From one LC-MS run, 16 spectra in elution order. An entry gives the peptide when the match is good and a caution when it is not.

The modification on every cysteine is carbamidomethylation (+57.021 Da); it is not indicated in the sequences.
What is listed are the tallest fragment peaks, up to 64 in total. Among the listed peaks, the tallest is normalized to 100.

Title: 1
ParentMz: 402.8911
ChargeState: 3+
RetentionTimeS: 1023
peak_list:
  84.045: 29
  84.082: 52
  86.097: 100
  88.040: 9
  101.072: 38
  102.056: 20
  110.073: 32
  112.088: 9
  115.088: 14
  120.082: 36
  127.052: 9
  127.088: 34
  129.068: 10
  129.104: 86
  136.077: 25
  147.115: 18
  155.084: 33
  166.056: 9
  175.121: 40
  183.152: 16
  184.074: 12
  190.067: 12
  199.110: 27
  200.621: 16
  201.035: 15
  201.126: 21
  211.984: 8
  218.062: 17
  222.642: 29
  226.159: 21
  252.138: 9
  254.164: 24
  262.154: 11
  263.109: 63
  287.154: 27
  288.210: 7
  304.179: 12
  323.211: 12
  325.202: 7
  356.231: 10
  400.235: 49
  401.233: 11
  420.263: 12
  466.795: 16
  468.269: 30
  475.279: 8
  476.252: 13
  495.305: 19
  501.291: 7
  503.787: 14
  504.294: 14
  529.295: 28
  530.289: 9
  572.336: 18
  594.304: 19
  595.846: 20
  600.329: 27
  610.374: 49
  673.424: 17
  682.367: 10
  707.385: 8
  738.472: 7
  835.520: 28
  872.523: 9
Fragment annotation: 175.121 (y(1) +R) | 400.235 (y(4) +PAG) | 200.621 (y(4)^2) | 610.374 (y(6) +PL) | 738.472 (y(7) +K) | 835.520 (y(8) +P) | 466.795 (y(9)^2 +P) | 495.305 (y(10)^2 +G) | 218.062 (b(2) +GC) | 190.067 (a(2)) | 252.138 (int. GPP) | 323.211 (int. PPK) | 420.263 (int. PPKP) | 84.082 (K-NH3 immonium) | 86.097 (L/I immonium) | 112.088 (R-NH3 immonium)
Best match: GCGPPKPLPAGR, confident
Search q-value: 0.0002
Protein match: Glypican-4 (GPC4, O75487)
Protein positions: 340-351
Measured neutral mass: 1205.651 Da

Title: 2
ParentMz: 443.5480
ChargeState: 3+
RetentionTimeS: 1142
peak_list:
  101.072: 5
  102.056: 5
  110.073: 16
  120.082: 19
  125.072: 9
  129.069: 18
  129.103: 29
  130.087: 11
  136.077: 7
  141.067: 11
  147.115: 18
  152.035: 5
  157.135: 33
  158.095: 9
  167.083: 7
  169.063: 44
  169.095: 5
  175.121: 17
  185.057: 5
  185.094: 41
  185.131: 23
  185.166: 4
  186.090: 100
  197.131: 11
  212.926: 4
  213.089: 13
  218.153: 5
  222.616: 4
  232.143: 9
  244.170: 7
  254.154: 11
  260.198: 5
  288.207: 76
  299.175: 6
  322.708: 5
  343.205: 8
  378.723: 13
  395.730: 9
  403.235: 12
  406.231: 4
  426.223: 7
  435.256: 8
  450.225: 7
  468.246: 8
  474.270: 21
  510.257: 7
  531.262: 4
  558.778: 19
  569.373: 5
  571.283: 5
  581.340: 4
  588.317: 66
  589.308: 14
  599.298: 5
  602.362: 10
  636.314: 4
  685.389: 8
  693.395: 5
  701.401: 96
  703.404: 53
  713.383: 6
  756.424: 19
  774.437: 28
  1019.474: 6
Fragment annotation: 147.115 (y(1) +K) | 218.153 (y(2) +A) | 468.246 (y(4) +YS) | 581.340 (y(5) +L) | 1019.474 (y(9)) | 510.257 (y(9)^2) | 558.778 (y(10)^2 +P) | 213.089 (b(2) +DP) | 129.103 (y(1)-H2O) | 130.087 (y(1)-NH3) | 185.094 (a(2)) | 110.073 (H immonium) | 136.077 (Y immonium)
Best match: DPPDADHLYSAK, fairly confident
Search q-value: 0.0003
Protein match: Cell division cycle and apoptosis regulator protein 1 (CCAR1, Q8IX12)
Protein positions: 437-448
Measured neutral mass: 1327.622 Da

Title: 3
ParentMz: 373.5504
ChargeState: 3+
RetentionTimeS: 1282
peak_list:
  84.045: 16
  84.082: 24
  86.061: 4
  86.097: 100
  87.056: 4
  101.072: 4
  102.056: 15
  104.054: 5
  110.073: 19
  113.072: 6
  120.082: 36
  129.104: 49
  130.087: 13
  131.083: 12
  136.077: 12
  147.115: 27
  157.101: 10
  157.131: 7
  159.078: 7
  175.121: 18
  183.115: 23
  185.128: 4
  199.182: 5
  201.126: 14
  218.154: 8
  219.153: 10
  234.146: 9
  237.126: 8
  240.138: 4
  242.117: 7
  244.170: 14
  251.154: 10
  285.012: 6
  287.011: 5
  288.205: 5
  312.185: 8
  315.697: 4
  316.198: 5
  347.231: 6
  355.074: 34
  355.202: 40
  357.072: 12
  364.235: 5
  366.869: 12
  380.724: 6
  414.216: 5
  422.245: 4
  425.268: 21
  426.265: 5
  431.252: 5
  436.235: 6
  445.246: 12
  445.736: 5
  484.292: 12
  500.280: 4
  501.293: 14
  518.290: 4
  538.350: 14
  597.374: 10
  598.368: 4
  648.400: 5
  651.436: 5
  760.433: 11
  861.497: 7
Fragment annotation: 147.115 (y(1) +K) | 234.146 (y(2) +S) | 347.231 (y(3) +L) | 484.292 (y(4) +H) | 597.374 (y(5) +L) | 760.433 (y(6) +Y) | 380.724 (y(6)^2) | 861.497 (y(7) +T) | 431.252 (y(7)^2) | 157.101 (b(2) +VG) | 130.087 (y(1)-NH3) | 422.245 (y(7)-H2O^2) | 240.138 (b(3)-H2O) | 129.104 (a(2)) | 364.235 (int. LHL) | 414.216 (int. YLH) | 84.082 (K-NH3 immonium) | 86.097 (L/I immonium) | 110.073 (H immonium) | 136.077 (Y immonium)
Best match: VGTTYLHLSK, confident
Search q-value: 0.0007
Protein match: Myoferlin (MYOF, Q9NZM1)
Protein positions: 454-463
Measured neutral mass: 1117.629 Da

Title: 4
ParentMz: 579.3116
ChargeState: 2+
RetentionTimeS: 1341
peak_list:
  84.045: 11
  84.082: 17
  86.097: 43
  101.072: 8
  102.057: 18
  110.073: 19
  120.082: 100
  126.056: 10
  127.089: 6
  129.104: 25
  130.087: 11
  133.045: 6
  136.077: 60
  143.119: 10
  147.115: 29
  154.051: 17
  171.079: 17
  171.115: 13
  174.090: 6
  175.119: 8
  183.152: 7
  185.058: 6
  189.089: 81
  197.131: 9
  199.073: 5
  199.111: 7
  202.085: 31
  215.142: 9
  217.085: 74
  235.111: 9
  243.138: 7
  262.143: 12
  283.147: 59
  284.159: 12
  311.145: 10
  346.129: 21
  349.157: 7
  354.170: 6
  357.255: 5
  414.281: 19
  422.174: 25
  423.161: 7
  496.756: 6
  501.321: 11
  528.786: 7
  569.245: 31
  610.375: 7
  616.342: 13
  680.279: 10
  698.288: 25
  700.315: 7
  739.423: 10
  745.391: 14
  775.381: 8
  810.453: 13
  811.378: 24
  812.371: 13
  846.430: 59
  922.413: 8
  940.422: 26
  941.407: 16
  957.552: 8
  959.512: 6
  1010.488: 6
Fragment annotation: 147.115 (y(1) +K) | 357.255 (y(3) +PL) | 775.381 (y(7)) | 846.430 (y(8) +A) | 959.512 (y(9) +L) | 528.786 (y(10)^2 +P) | 199.111 (b(2) +TP) | 129.104 (y(1)-H2O) | 130.087 (y(1)-NH3) | 171.115 (a(2)) | 84.082 (K-NH3 immonium) | 86.097 (L/I immonium) | 133.045 (C(cam) immonium)
Best match: TPLACGSNPLK, fairly confident
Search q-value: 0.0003
Protein match: H/ACA ribonucleoprotein complex subunit DKC1 (DKC1, O60832)
Protein positions: 70-80
Measured neutral mass: 1156.609 Da

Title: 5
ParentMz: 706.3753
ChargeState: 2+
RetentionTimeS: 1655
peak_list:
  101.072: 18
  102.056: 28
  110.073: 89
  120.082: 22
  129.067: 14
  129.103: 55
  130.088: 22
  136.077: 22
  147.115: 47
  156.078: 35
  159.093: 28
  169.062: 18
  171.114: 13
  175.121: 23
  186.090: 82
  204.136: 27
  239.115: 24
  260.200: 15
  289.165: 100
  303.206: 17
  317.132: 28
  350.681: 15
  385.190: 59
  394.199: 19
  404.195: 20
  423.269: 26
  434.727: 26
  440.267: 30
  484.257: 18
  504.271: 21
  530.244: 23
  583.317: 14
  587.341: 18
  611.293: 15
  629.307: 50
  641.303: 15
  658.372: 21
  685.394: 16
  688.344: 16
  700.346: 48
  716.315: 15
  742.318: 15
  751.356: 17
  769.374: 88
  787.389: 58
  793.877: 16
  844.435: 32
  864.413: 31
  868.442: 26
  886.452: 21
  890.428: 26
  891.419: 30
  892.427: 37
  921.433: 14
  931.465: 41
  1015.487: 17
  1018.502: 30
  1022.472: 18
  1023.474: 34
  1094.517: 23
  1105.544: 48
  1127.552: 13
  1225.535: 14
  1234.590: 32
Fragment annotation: 147.115 (y(1) +K) | 260.200 (y(2) +L) | 423.269 (y(3) +Y) | 685.394 (y(5) +YV) | 1127.552 (y(9)) | 171.114 (b(2) +IG) | 890.428 (b(8)) | 129.103 (y(1)-H2O) | 130.088 (y(1)-NH3) | 641.303 (y(11)-NH3^2) | 101.072 (Q immonium) | 102.056 (E immonium) | 136.077 (Y immonium)
Best match: IGNGEQQYVYLK, fairly confident
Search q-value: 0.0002
Protein match: Endoribonuclease LACTB2 (LACTB2, Q53H82)
Protein positions: 114-125
Measured neutral mass: 1410.736 Da

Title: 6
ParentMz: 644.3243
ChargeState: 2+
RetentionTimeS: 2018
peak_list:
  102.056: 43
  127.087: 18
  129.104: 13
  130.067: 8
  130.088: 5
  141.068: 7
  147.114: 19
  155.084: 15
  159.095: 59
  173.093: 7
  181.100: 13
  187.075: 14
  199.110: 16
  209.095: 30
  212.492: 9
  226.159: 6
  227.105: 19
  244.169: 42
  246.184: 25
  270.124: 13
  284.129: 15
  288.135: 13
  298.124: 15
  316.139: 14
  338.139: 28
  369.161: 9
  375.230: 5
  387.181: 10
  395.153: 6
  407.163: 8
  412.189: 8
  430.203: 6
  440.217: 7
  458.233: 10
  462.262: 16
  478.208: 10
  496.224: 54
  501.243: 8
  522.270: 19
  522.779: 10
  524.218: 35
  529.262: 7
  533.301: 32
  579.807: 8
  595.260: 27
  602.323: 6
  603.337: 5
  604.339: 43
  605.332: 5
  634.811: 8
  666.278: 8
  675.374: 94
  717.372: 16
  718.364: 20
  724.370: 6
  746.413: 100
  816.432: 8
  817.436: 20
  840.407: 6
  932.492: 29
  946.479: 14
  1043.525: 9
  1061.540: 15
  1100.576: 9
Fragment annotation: 147.114 (y(1) +K) | 246.184 (y(2) +V) | 375.230 (y(3) +E) | 462.262 (y(4) +S) | 533.301 (y(5) +A) | 604.339 (y(6) +A) | 675.374 (y(7) +A) | 746.413 (y(8) +A) | 932.492 (y(9) +W) | 1061.540 (y(10) +E) | 579.807 (y(11)^2 +P) | 227.105 (b(2) +EP) | 129.104 (y(1)-H2O) | 130.088 (y(1)-NH3) | 458.233 (y(9)-NH3^2) | 1043.525 (y(10)-H2O) | 522.270 (y(10)-H2O^2) | 209.095 (b(2)-H2O) | 338.139 (b(3)-H2O) | 524.218 (b(4)-H2O) | 595.260 (b(5)-H2O) | 102.056 (a(1)) | 199.110 (a(2)) | 159.095 (W immonium)
Best match: EPEWAAAASEVK, confident
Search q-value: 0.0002
Protein match: Protein disulfide-isomerase A6 (PDIA6, Q15084)
Protein positions: 197-208
Measured neutral mass: 1286.634 Da

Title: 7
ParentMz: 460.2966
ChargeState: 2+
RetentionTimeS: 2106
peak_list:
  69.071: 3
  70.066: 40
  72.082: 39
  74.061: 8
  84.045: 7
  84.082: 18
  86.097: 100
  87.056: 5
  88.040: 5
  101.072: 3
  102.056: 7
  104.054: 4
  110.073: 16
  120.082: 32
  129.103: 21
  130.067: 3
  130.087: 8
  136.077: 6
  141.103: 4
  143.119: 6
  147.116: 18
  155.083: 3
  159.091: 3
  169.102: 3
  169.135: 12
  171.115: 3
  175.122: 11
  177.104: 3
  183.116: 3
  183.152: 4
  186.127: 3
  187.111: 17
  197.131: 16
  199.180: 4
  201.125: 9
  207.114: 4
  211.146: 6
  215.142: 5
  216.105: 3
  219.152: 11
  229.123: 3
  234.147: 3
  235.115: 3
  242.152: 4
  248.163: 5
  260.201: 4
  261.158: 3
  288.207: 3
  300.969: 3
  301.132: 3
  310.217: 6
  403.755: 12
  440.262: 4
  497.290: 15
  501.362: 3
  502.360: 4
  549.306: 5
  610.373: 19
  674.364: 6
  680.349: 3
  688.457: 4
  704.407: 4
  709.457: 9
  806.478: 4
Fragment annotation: 175.122 (y(1) +R) | 440.262 (y(4) +PAP) | 497.290 (y(5) +G) | 610.373 (y(6) +L) | 709.457 (y(7) +V) | 403.755 (y(8)^2 +P) | 211.146 (b(2) +IP) | 310.217 (b(3) +V) | 183.152 (a(2)) | 143.119 (int. LG-CO) | 155.083 (int. GP) | 169.135 (int. PV-CO) | 171.115 (int. LG) | 197.131 (int. PV) | 70.066 (P immonium) | 72.082 (V immonium) | 86.097 (L/I immonium)
Best match: IPVLGPAPR, leaning
Measured neutral mass: 918.579 Da

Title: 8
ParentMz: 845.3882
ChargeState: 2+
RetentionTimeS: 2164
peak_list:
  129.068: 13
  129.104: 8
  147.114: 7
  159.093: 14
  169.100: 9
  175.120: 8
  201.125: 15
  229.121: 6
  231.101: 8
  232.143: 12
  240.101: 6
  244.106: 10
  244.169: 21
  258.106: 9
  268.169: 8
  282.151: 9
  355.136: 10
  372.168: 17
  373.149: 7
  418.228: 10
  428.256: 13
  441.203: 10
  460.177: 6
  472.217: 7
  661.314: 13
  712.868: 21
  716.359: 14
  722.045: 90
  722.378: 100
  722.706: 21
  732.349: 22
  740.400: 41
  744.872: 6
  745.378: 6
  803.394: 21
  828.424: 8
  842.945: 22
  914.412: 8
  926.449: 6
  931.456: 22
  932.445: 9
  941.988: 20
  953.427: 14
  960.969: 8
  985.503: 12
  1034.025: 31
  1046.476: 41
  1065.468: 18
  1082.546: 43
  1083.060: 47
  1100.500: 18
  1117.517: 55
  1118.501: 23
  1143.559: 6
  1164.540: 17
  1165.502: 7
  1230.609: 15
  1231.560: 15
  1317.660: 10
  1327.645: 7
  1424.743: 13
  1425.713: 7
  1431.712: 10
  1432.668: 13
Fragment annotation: 175.120 (y(1) +R) | 232.143 (y(2) +G) | 418.228 (y(3) +W) | 661.314 (y(5) +NE) | 732.349 (y(6) +A) | 803.394 (y(7) +A) | 931.456 (y(8) +Q) | 1046.476 (y(9) +D) | 1117.517 (y(10) +A) | 1230.609 (y(11) +L) | 1317.660 (y(12) +S) | 1432.668 (y(13) +D) | 129.068 (b(2) +GA) | 258.106 (b(3) +E) | 460.177 (b(5) +DS) | 914.412 (y(8)-NH3) | 1100.500 (y(10)-NH3) | 240.101 (b(3)-H2O) | 355.136 (b(4)-H2O) | 159.093 (W immonium)
Best match: GAEDSLADQAANEWGR, confident
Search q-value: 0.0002
Protein match: Serum amyloid A-1 protein (SAA1, P0DJI8)
Protein positions: 90-105
Measured neutral mass: 1688.762 Da

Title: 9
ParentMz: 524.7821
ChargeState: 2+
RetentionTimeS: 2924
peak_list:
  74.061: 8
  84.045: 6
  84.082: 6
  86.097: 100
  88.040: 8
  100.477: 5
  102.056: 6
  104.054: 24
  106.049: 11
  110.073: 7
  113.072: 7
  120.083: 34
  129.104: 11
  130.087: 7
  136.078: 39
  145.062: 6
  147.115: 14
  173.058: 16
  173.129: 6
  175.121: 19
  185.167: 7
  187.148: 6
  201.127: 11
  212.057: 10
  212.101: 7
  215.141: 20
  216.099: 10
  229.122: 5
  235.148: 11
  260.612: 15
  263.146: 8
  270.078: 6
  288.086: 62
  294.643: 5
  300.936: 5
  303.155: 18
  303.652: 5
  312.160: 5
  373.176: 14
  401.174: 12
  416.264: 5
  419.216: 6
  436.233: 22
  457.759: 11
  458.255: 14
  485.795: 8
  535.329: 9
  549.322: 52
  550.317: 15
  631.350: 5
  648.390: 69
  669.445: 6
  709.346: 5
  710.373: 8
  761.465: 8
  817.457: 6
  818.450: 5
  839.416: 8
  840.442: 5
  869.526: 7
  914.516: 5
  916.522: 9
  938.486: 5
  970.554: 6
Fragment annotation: 175.121 (y(1) +R) | 436.233 (y(3) +FN) | 549.322 (y(4) +I) | 648.390 (y(5) +V) | 173.058 (b(2) +DG) | 288.086 (b(3) +D) | 401.174 (b(4) +I) | 458.255 (y(8)-H2O^2) | 270.078 (b(3)-H2O) | 88.040 (a(1)) | 145.062 (a(2)) | 373.176 (a(4)) | 201.127 (int. DI-CO) | 229.122 (int. DI) | 86.097 (L/I immonium) | 120.083 (F immonium)
Best match: DGDIVIFNR, confident
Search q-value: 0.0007
Protein match: DNA-directed RNA polymerase II subunit RPB1 (POLR2A, P24928)
Protein positions: 452-460
Measured neutral mass: 1047.550 Da

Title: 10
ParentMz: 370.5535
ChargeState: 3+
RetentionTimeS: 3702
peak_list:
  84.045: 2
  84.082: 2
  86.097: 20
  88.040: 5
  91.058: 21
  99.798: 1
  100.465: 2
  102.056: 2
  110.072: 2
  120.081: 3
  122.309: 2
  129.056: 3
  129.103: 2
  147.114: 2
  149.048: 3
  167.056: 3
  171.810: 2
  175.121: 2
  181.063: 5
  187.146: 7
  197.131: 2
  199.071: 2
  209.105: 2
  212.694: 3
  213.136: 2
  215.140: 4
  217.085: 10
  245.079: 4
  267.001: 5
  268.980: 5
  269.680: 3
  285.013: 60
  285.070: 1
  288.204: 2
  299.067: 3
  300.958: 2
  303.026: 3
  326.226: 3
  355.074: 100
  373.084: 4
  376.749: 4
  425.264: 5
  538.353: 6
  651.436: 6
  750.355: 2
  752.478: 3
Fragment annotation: 175.121 (y(1) +R) | 288.204 (y(2) +L) | 425.264 (y(3) +H) | 213.136 (y(3)^2) | 538.353 (y(4) +L) | 269.680 (y(4)^2) | 651.436 (y(5) +L) | 326.226 (y(5)^2) | 752.478 (y(6) +T) | 376.749 (y(6)^2) | 245.079 (b(2) +DE) | 88.040 (a(1)) | 217.085 (a(2)) | 84.045 (E-H2O immonium) | 86.097 (L/I immonium) | 102.056 (E immonium) | 110.072 (H immonium)
Best match: DELTLLHLR, confident
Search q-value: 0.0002
Protein match: Heat shock protein 75 kDa, mitochondrial (TRAP1, Q12931)
Protein positions: 532-540
Measured neutral mass: 1108.639 Da

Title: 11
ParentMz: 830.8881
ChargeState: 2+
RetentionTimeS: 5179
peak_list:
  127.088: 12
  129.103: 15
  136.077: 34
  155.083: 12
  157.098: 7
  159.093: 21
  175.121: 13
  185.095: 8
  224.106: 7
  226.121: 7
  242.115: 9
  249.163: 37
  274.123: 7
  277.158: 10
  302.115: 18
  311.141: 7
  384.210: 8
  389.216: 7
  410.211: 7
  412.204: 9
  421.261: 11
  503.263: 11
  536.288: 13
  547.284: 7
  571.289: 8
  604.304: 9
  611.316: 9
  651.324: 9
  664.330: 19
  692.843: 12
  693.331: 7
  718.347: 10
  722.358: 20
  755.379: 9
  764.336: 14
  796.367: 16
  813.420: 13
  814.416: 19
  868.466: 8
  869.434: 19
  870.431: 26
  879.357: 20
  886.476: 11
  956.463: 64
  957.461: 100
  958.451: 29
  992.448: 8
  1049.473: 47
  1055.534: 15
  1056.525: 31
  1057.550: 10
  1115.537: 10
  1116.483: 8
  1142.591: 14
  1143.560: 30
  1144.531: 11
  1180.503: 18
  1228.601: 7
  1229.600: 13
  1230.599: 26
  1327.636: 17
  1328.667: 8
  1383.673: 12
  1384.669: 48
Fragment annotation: 175.121 (y(1) +R) | 611.316 (y(5)) | 1228.601 (y(10)) | 302.115 (b(2) +DW) | 274.123 (a(2)) | 136.077 (Y immonium) | 159.093 (W immonium)
Best match: DWMLNQDFTTAYR, tentative
Measured neutral mass: 1659.762 Da

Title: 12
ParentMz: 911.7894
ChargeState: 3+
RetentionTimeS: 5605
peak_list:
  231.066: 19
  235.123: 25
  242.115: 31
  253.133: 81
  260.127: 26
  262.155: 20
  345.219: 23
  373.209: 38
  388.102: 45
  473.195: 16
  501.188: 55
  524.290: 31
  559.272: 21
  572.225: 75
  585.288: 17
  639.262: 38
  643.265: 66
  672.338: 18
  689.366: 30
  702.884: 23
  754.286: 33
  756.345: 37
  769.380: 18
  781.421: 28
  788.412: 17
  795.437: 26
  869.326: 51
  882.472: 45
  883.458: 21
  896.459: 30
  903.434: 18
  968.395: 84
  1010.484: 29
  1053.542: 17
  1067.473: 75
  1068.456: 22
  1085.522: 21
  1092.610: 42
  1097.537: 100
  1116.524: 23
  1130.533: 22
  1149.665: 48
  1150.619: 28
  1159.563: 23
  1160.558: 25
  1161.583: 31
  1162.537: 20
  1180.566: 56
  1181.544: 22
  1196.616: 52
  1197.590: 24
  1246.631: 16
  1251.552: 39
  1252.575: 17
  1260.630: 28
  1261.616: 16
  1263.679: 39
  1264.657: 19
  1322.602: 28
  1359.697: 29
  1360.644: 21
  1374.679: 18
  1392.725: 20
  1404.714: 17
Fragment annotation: 262.155 (y(2) +SR) | 524.290 (y(4) +YV) | 781.421 (y(7) +SGI) | 896.459 (y(8) +D) | 1097.537 (y(10) +SN) | 1196.616 (y(11) +V) | 689.366 (b(7)) | 1246.631 (b(13)) | 1374.679 (b(14) +Q) | 672.338 (b(7)-NH3)
Best match: SGLGFNIVGGTDQQYVSNDSGIYVSR, fairly confident
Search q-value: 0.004
Protein match: Synaptojanin-2-binding protein (SYNJ2BP, P57105)
Protein positions: 21-46
Measured neutral mass: 2732.346 Da

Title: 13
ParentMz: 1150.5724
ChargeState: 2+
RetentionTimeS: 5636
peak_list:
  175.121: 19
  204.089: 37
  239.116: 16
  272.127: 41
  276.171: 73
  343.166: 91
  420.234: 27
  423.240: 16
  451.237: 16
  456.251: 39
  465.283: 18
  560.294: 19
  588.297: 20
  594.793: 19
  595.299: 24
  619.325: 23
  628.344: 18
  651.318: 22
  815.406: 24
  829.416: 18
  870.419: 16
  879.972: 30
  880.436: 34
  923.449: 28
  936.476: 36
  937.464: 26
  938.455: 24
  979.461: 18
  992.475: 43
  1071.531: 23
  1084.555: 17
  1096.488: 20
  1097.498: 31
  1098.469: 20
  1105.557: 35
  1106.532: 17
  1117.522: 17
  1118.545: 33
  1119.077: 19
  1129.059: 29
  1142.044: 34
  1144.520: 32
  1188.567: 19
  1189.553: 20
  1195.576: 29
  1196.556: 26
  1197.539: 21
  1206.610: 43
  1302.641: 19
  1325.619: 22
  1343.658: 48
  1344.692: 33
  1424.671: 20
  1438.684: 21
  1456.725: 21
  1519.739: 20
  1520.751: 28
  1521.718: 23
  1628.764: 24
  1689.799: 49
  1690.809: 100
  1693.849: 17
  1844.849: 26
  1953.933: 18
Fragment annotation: 420.234 (y(3) +CLK) | 619.325 (y(5) +AQ) | 992.475 (y(9)) | 1105.557 (y(10) +L) | 1206.610 (y(11) +T) | 1343.658 (y(12) +H) | 1456.725 (y(13) +I) | 1628.764 (y(15) +GD) | 1844.849 (y(17) +SE) | 979.461 (y(18)^2 +L) | 1071.531 (y(20)^2 +LA) | 272.127 (b(2) +(+43.01)-DL) | 343.166 (b(3) +A) | 456.251 (b(4) +L) | 1195.576 (b(11)) | 1188.567 (y(11)-H2O) | 1189.553 (y(11)-NH3) | 594.793 (y(11)-H2O^2) | 595.299 (y(11)-NH3^2) | 1325.619 (y(12)-H2O) | 870.419 (y(16)-H2O^2) | 1142.044 (prec-NH3^2) | 465.283 (int. IHTL)
Best match: (+43.01)-DLALSEGDIHTLGCGVAQCLK, fairly confident
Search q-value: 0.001
Protein match: Integrin alpha-V (ITGAV, P06756)
Protein positions: 891-911
Measured neutral mass: 2299.130 Da

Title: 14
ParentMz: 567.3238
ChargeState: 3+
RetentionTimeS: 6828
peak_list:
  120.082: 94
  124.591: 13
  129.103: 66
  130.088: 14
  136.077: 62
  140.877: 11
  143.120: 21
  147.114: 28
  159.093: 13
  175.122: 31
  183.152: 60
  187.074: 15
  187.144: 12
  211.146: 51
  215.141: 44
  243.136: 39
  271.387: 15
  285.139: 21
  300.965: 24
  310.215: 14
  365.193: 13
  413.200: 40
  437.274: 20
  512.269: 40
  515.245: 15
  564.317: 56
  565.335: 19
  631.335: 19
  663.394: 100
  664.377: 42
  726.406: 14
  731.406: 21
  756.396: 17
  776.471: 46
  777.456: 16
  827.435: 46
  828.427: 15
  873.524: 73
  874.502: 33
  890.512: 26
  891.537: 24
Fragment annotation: 175.122 (y(1) +R) | 564.317 (y(4) +FIE) | 663.394 (y(5) +V) | 776.471 (y(6) +I) | 873.524 (y(7) +P) | 437.274 (y(7)^2) | 285.139 (b(2) +FH) | 413.200 (b(3) +Q) | 512.269 (b(4) +V) | 756.396 (b(6) +PF) | 827.435 (b(7) +A) | 183.152 (int. PI-CO) | 211.146 (int. PI) | 215.141 (int. IE-CO) | 243.136 (int. IE) | 310.215 (int. PIV) | 120.082 (F immonium)
Best match: FHQVPFAPIVFIER, confident
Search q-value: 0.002
Protein match: Glutamine--tRNA ligase (QARS1, P47897)
Protein positions: 603-616
Measured neutral mass: 1698.950 Da

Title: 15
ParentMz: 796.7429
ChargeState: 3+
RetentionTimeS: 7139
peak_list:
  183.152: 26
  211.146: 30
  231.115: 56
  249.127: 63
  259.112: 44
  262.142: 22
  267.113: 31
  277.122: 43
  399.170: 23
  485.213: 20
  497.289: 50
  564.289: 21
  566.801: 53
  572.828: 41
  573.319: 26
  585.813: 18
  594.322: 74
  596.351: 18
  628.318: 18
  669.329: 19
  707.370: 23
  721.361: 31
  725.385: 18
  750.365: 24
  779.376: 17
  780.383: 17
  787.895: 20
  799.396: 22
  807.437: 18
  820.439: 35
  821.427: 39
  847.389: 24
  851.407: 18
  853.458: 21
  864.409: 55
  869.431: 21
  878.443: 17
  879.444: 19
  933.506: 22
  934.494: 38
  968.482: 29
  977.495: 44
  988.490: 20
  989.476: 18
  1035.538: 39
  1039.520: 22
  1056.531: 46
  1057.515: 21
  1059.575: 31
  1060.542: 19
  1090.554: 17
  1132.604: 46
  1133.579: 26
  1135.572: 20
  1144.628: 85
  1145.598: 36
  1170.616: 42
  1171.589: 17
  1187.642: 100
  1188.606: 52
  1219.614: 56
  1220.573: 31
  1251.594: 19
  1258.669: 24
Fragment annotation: no ion series assigned
Best match: no confident match
Measured neutral mass: 2387.207 Da

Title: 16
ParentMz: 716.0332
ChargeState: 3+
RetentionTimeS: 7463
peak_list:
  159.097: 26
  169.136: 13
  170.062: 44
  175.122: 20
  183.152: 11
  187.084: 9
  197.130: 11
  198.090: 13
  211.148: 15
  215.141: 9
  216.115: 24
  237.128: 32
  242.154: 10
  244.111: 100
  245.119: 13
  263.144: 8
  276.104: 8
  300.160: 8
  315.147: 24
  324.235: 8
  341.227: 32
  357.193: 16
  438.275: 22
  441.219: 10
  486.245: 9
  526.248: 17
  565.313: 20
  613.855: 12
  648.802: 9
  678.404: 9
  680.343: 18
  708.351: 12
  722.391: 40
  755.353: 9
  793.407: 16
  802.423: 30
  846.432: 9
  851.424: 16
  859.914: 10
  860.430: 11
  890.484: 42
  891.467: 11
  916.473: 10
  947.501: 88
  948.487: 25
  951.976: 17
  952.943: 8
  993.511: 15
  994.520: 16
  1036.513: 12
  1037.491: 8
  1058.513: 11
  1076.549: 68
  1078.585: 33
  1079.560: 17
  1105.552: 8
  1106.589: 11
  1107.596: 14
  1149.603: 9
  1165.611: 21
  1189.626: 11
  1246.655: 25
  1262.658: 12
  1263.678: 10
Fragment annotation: 175.122 (y(1) +R) | 678.404 (y(5)) | 1078.585 (y(9)) | 1165.611 (y(10) +S) | 680.343 (y(12)^2 +GH) | 802.423 (y(14)^2 +PF) | 859.914 (y(15)^2 +D) | 916.473 (y(16)^2 +I) | 951.976 (y(17)^2 +A) | 244.111 (b(2) +GW) | 315.147 (b(3) +A) | 793.407 (y(14)-H2O^2) | 851.424 (y(15)-NH3^2) | 1036.513 (y(18)-NH3^2) | 216.115 (a(2)) | 300.160 (int. AID) | 526.248 (int. PFGHS)
Best match: GWAIDPFGHSPTMAYLLNR, fairly confident
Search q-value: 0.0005
Protein match: Alpha-mannosidase 2 (MAN2A1, Q16706)
Protein positions: 285-303
Measured neutral mass: 2145.078 Da

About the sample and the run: The analysed material came from Homo sapiens. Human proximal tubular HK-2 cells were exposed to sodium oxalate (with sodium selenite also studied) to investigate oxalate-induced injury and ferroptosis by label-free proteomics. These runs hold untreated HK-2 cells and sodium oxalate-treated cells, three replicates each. The sample was digested using trypsin. Mass spectrometer: Q Exactive. Fragmentation method: HCD.